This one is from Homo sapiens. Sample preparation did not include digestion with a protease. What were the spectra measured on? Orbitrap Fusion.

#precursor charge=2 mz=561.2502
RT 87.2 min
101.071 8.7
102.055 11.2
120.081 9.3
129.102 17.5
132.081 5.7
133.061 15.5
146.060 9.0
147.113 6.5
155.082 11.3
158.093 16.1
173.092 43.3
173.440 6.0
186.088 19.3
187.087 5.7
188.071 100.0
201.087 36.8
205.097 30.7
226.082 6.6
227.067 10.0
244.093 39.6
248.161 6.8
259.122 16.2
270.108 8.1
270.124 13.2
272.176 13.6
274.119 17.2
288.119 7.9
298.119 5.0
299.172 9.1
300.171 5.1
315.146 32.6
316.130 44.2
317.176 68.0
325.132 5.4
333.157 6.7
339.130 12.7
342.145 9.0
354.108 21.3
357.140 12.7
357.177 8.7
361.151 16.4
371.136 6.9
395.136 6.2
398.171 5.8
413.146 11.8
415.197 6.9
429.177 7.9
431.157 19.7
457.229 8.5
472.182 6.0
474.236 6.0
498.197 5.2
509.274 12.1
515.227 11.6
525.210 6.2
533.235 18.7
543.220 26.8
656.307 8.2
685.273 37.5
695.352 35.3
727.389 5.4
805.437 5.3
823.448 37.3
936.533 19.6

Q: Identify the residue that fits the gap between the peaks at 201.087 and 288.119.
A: Subtraction gives 87.032, which matches the residue mass of serine (S) (87.032).

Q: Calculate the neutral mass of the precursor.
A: From (m/z − 1.00728) × 2 we get 1120.486 Da.

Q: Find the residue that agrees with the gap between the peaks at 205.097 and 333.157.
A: The residue matching the gap of 128.060 is glutamine (Q), residue mass 128.059.

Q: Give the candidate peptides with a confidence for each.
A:
1. AESSWIDQW [0.99]

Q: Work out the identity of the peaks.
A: 101.071 is Imm-Q | 102.055 is Imm-E | 173.092 is a(2) | 187.087 is y(1)-H2O | 201.087 is b(2) | 205.097 is y(1) | 270.108 is b(3)-H2O | 288.119 is b(3) | 315.146 is y(2)-H2O | 316.130 is y(2)-NH3 | 333.157 is y(2) | 357.140 is b(4)-H2O | 357.177 is int(IDQ) | 361.151 is int(SSW) | 415.197 is int(WID) | 431.157 is y(3)-NH3 | 474.236 is int(SSWI) | 543.220 is b(5)-H2O | 656.307 is b(6)-H2O
Looks chimeric with: NAIKWNFTK (2+), giving 147.113 is y(1) | 186.088 is b(2) | 248.161 is y(2) | 299.172 is b(3) | 509.274 is y(4) | 695.352 is y(5) | 727.389 is b(6) | 823.448 is y(6) | 936.533 is y(7)